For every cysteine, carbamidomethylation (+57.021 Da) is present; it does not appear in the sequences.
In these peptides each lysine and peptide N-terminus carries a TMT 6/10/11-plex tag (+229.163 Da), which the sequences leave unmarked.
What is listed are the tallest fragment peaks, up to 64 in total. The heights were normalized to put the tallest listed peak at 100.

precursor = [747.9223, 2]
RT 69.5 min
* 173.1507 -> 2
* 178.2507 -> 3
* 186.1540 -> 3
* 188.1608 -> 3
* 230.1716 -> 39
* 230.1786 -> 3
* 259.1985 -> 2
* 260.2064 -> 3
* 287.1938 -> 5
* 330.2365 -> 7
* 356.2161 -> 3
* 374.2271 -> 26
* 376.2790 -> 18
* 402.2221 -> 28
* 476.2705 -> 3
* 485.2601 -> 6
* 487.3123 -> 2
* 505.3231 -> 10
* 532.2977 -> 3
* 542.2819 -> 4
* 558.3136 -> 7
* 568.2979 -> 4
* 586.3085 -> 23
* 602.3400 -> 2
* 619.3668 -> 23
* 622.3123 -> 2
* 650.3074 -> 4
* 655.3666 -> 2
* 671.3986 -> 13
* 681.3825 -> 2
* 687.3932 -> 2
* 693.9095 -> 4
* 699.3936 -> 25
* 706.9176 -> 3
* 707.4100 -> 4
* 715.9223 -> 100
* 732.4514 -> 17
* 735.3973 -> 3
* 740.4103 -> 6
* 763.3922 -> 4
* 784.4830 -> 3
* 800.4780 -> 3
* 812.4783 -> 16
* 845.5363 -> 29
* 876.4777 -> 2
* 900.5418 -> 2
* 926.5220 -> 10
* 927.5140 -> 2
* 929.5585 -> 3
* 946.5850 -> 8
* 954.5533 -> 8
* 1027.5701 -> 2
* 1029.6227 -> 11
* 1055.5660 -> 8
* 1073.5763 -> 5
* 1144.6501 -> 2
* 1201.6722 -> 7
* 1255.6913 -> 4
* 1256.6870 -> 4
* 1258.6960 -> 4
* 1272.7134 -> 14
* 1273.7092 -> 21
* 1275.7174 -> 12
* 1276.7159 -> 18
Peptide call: GDM[+15.9949]TIINEK
How sure: 99%
Mods: oxidation on M3 | Molecular formula: C58[13C]8H113N13[15N]2O21S | Theoretical neutral mass: 1493.8165 Da | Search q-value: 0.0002 | Precursor neutral mass: 1493.830 Da | Stretches of unproven order: none
Fragment ions: 376.2790 y1, 505.3231 y2, 619.3668 y3, 732.4514 y4, 845.5363 y5, 946.5850 y6, 287.1938 b1, 402.2221 b2, 650.3074 b4, 763.3922 b5, 876.4777 b6, 487.3123 y2-H2O, 602.3400 y3-NH3, 929.5585 y6-NH3, 1029.6227 y7-CH4SO, 1144.6501 y8-CH4SO, 485.2601 b3-CH4SO, 586.3085 b4-CH4SO, 699.3936 b5-CH4SO, 812.4783 b6-CH4SO, 926.5220 b7-CH4SO, 1055.5660 b8-CH4SO, 259.1985 a1, 374.2271 a2, 622.3123 a4, 735.3973 a5, 715.9223 prec-CH4SO(2+), 230.1716 cleaved tag

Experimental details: Derived from Desulfitobacterium hafniense DCB-2. Recorded for this sample: strain: DCB-2; material: cells; extract: OFF-Gel peptide fraction; fraction: 01. Peptides were generated by digestion with trypsin. These are HCD spectra acquired on Orbitrap Fusion Lumos.